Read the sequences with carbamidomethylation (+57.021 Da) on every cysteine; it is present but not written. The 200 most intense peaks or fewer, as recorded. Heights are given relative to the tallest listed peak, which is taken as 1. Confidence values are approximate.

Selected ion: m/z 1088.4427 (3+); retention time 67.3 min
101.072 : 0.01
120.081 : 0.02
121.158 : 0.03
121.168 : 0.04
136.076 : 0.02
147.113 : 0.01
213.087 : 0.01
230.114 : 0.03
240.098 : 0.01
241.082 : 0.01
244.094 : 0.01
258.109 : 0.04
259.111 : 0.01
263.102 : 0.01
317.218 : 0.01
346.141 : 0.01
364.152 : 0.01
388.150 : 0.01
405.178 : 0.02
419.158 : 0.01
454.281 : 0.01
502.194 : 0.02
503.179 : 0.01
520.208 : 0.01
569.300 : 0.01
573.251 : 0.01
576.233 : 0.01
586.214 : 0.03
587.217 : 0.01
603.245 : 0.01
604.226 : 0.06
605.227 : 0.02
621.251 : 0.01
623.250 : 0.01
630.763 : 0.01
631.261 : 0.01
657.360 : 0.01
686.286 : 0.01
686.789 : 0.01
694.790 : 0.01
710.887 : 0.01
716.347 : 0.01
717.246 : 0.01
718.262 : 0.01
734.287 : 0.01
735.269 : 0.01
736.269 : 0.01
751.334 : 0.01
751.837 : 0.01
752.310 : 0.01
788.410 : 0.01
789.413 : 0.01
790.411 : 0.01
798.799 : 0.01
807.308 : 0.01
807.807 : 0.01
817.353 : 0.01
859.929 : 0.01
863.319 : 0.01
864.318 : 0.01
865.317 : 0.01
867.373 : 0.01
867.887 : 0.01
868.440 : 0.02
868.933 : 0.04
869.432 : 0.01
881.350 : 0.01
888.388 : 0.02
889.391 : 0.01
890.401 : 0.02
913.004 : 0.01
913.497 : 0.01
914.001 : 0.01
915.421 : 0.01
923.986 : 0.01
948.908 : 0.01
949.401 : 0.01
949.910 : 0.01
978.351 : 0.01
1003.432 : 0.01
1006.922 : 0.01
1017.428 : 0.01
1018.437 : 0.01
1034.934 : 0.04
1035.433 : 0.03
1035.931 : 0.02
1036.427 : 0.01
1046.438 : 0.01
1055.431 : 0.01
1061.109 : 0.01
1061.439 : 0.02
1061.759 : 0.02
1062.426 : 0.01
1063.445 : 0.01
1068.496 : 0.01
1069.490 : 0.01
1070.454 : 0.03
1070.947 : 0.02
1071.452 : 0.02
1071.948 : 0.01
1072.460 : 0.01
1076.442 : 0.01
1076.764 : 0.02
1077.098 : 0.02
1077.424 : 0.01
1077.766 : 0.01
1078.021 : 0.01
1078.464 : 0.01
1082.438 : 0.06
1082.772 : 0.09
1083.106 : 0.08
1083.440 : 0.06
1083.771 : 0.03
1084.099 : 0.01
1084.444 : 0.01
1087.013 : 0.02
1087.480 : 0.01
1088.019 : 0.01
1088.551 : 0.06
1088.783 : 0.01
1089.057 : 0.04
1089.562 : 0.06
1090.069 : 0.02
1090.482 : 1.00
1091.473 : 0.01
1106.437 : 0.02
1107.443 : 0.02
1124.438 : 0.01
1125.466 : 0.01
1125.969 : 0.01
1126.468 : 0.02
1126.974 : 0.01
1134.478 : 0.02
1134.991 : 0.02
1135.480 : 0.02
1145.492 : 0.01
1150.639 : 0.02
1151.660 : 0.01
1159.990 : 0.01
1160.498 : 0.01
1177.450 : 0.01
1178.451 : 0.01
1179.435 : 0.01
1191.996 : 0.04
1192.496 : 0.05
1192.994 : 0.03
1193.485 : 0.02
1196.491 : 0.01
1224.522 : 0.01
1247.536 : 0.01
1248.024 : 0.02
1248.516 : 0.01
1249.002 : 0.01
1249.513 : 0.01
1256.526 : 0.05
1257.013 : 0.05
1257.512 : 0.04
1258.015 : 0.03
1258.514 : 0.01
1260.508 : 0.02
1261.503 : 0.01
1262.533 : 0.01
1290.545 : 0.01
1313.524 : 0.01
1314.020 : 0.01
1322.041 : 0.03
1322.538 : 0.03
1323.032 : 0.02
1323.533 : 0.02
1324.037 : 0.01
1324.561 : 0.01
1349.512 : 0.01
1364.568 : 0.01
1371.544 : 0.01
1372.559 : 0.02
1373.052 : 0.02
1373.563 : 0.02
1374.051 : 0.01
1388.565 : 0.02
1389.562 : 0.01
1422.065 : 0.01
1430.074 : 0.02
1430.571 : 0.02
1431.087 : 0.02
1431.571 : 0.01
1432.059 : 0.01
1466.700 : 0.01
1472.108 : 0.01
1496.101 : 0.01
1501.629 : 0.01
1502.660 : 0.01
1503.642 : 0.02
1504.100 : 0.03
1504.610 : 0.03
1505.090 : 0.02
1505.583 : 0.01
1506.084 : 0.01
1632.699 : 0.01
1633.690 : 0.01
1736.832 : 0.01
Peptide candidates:
1. QEFDTMEDQAGDYTMLQDQEGDM(+15.99)DHGLK (confidence 99%)
Chemical formula: C133H199N35O55S3
Precursor error: +1.5 ppm
Matched intensity: 41%
Stretches of unproven order: Q1-E2, G11-D12, G21-D22, G26-L27
Assignments: 101.072 is a1 | 120.081 is imm. F | 136.076 is imm. Y | 147.113 is y1 | 230.114 is a2 | 240.098 is b2-H2O | 241.082 is b2-NH3 | 244.094 is internal-AGD | 258.109 is b2 | 259.111 is b2 13C | 317.218 is y3 | 346.141 is internal-FDT-H2O | 364.152 is internal-FDT | 388.150 is b3-NH3 | 405.178 is b3 | 454.281 is y4 | 502.194 is b4-H2O | 503.179 is b4-NH3 | 520.208 is b4 | 569.300 is y5 | 573.251 is y10++ | 603.245 is b5-H2O | 604.226 is b5-NH3 | 605.227 is b5-NH3 13C | 621.251 is b5 | 630.763 is y11++ | 631.261 is y11++ 13C | 686.286 is y12-NH3++ | 686.789 is y12-NH3++ 13C | 694.790 is y12++ | 716.347 is y6 | 734.287 is b6-H2O | 735.269 is b6-NH3 | 736.269 is b6-NH3 13C | 751.334 is y13++ | 751.837 is y13++ 13C | 863.319 is b7-H2O | 864.318 is b7-NH3 | 865.317 is b7-NH3 13C | 867.373 is y15++ | 888.388 is y8 | 889.391 is y8 13C | 948.908 is y16++ | 949.401 is y16++ 13C | 949.910 is y16++ 13C2 | 978.351 is b8-H2O | 1017.428 is y9 | 1018.437 is y9 13C | 1034.934 is y18++ | 1035.433 is y18++ 13C | 1035.931 is y18++ 13C2 | 1036.427 is y18++ 13C3 | 1070.454 is y19++ | 1070.947 is y19++ 13C | 1071.452 is y19++ 13C2 | 1071.948 is y19++ 13C3 | 1082.438 is precursor-H2O+++ | 1082.772 is precursor-H2O+++ 13C | 1083.106 is precursor-H2O+++ 13C2 | 1083.440 is precursor-H2O+++ 13C3 | 1125.466 is y20-H2O++ | 1125.969 is y20-NH3++ | 1126.468 is y20-NH3++ 13C | 1126.974 is y20-NH3++ 13C2 | 1134.478 is y20++ | 1145.492 is y10 | 1159.990 is y21-CH4SO++ | 1160.498 is y21-CH4SO++ 13C | 1177.450 is b10-H2O | 1178.451 is b10-H2O 13C | 1191.996 is y21++ | 1192.496 is y21++ 13C | 1192.994 is y21++ 13C2 | 1193.485 is y21++ 13C3 | 1224.522 is y22-CH4SO++ | 1256.526 is y22++ | 1260.508 is y11 | 1261.503 is y11 13C | 1313.524 is y23-NH3++ | 1314.020 is y23-NH3++ 13C | 1322.041 is y23++ | 1322.538 is y23++ 13C | 1323.032 is y23++ 13C2 | 1323.533 is y23++ 13C3 | 1349.512 is b12-H2O | 1371.544 is y12-NH3 | 1372.559 is y24++ | 1373.052 is y24++ 13C | 1373.563 is y24++ 13C2 | 1388.565 is y12 | 1389.562 is y12 13C | 1430.074 is y25++ | 1430.571 is y25++ 13C | 1632.699 is y14 | 1633.690 is y14 13C

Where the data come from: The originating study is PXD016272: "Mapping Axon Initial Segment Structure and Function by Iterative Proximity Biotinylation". In terms of species, the sample is from Rattus norvegicus. Experimental condition: strain: Sprague-Dawley; material: primary hippocampal neurons; extract: streptavidin pull-down of biotinylated proteins. Enzyme: trypsin. Spectra were acquired by HCD fragmentation.